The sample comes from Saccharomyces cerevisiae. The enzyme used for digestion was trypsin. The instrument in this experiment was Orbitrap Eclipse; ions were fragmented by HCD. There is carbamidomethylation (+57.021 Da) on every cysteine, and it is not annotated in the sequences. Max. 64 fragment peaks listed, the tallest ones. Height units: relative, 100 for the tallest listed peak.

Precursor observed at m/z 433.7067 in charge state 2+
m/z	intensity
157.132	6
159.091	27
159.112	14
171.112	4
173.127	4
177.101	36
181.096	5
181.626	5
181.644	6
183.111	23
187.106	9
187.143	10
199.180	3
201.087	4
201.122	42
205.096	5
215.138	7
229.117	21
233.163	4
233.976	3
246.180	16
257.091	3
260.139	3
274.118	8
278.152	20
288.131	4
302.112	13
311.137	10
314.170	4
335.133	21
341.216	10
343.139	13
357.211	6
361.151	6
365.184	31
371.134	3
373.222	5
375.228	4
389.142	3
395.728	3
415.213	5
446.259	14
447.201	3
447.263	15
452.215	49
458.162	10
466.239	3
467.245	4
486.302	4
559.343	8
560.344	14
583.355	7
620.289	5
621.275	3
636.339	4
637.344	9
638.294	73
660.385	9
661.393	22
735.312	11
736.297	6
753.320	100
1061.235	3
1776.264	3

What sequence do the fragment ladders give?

The precursor at m/z 433.7067 with charge 2+ has a neutral mass of 865.399 Da.

Beginning at water plus a proton (19.018), read the y ions from the C-terminus:
y2 278.152: +259.134 = a gap (could be K + M, in either order)
y3 365.184: +87.032 = S
y4 452.215: +87.031 = S
y5 638.294: +186.079 = W
y6 753.320: +115.026 = D
Delta mass, final y ion to intact peptide (MH+): 113.09 = L/I

What the steps support is LDWSS{259.134}; they leave the rest open. L is written for L/I.

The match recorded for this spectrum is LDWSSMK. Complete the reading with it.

MK weighs 259.135, for the gap of 259.134.
Calculated mass 865.400 Da; observed 865.399 Da.

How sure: 0.99
Ions assigned:
278.15 → y2
365.18 → y3
452.22 → y4
638.29 → y5
753.32 → y6
229.12 → b2
260.14 → y2-H2O
620.29 → y5-H2O
311.14 → y5-NH3^2
735.31 → y6-H2O
736.30 → y6-NH3
201.12 → a2
274.12 → int. WS
302.11 → int. DW
343.14 → int. WSS-H2O
361.15 → int. WSS
371.13 → int. DWS-H2O
389.14 → int. DWS
159.09 → W immonium